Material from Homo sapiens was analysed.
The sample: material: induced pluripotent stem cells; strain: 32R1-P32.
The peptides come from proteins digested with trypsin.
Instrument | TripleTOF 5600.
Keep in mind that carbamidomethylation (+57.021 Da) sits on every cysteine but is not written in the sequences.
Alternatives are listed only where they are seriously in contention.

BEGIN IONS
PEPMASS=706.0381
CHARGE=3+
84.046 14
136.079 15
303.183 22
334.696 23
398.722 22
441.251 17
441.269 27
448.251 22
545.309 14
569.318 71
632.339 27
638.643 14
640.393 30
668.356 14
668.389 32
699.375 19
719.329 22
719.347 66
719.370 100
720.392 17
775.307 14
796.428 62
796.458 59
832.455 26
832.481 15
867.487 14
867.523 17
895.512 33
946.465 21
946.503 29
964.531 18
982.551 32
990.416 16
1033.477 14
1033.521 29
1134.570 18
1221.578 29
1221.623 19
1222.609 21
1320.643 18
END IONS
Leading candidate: RQGVQVQVSTSNISSLEGAR
Posterior probability: 0.99
Lower-ranked matches: none in contention
PTMs: none | Chemical formula: C86H150N30O32 | Backbone bonds with an ion: 13 of 19 | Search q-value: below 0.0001 | Protein match: Fatty acid synthase (FASN, P49327) | Location: 1934-1953 | Precursor neutral mass: 2115.092 Da | Residues the ladder does not order: R1-V4, L16-E17, G18-R20
Fragment annotation:
  84.046 Imm-E-H2O
  303.183 y3+
  334.696 b6++
  398.722 b7++
  441.251 b4+
  448.251 b8++
  545.309 y5+
  569.318 b5+
  632.339 y6+
  640.393 a6+
  668.389 b6+
  699.375 b13++
  719.370 y7+
  796.428 b7+
  832.455 y8+
  867.523 a8+
  895.512 b8+
  946.503 y9+
  964.531 b9-H2O+
  982.551 b9+
  1033.521 y10+
  1134.570 y11+
  1221.623 y12+